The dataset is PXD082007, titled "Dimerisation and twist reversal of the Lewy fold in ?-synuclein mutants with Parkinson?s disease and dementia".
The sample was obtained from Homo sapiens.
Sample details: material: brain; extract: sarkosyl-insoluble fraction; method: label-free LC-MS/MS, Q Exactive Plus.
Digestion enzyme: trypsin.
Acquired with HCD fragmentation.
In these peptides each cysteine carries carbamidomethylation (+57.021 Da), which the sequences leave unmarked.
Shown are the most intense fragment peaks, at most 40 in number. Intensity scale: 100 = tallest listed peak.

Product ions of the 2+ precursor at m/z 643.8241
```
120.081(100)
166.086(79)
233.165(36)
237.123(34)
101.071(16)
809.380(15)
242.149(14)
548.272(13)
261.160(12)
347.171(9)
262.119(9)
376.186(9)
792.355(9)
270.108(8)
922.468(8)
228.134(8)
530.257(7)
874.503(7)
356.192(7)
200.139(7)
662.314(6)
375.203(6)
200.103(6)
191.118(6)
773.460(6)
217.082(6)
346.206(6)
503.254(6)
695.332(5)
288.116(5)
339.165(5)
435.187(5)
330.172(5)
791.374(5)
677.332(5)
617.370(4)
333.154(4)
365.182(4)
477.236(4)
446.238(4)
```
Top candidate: FLDTAFNLQAF (confident)
Modified residues: none; Mass error: -0.5 ppm; Share of listed intensity explained: 89%; Bond coverage: 8 of 10; Protein match: 2-oxoglutarate dehydrogenase-like, mitochondrial (OGDHL, Q9ULD0); Residues: 995-1005; Species: Homo sapiens; Measured neutral mass: 1285.634 Da; Stretches of unproven order: F1-L2, F6-N7
Ions assigned:
- 101.07: imm. Q
- 120.08: imm. F
- 166.09: y1
- 200.10: internal-QA
- 200.14: internal-NL-CO
- 217.08: internal-DT
- 228.13: internal-NL
- 233.17: a2
- 237.12: y2
- 242.15: internal-LQ
- 261.16: b2
- 262.12: internal-FN
- 270.11: internal-DTA-H2O
- 288.12: internal-DTA
- 333.15: internal-AFN
- 347.17: y3-H2O
- 356.19: internal-NLQ
- 365.18: y3
- 375.20: internal-FNL
- 376.19: b3
- 435.19: internal-DTAF
- 446.24: internal-AFNL
- 477.24: b4
- 530.26: b5-H2O
- 548.27: b5
- 677.33: b6-H2O
- 791.37: b7-H2O
- 792.36: b7-NH3
- 809.38: b7
- 922.47: b8